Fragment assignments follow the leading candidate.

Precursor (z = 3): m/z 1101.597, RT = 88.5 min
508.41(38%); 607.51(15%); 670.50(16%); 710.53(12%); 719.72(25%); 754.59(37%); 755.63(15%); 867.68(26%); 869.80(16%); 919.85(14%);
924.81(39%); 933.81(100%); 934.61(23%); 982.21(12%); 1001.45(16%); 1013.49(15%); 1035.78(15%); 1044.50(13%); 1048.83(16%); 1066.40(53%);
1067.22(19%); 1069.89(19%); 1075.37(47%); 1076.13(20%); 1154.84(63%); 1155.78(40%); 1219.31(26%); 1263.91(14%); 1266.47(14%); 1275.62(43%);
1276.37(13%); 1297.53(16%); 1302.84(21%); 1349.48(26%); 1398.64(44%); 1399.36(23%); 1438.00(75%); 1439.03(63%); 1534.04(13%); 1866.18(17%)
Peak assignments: y2 (508.41) | y3 (607.51) | y4 (754.59) | y5 (867.68) | y8 (1154.84) | y11 (1438.00) | y11++ (719.72) | y15++ (919.85) | y16++ (1001.45) | y22++ (1297.53) | b4 (710.53) | b10 (1302.84) | b14++ (869.80) | b15 (1866.18) | b15++ (933.81) | b16++ (982.21) | b18++ (1075.37) | b22++ (1275.62) | b24++ (1398.64) | b15-H2O++ (924.81) | b18-H2O++ (1066.40) | b22-H2O++ (1266.47) | y4 isotope (755.63) | y8 isotope (1155.78) | y11 isotope (1439.03)
Candidate: K[+304.2071]YGGPPPDSVYSGQQPSVGTEIFVGK[+304.2071] (0.85) or [+304.2071]-KYGGPPPDSVYSGQQPSVGTEIFVGK[+304.2071] (0.05)
The peaks do not settle the modification site.
Modifications: a TMTpro tag on K1 and a TMTpro tag on K26
Theoretical neutral mass: 3301.7480 Da
Explained intensity: 76%
Organism: Homo sapiens
Stretches of unproven order: K1-G4, P5-V10, S12-Q14, S17-V18, G19-E21, G25-K26

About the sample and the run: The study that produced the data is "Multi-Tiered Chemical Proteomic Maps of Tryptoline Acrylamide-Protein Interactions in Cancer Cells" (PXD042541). The sample analysed here came from Homo sapiens. The sample: strain: Ramos; material: cells. Digestion: trypsin. The method of fragmentation was CID. Fragment masses are of low resolution, good to about 0.5 m/z.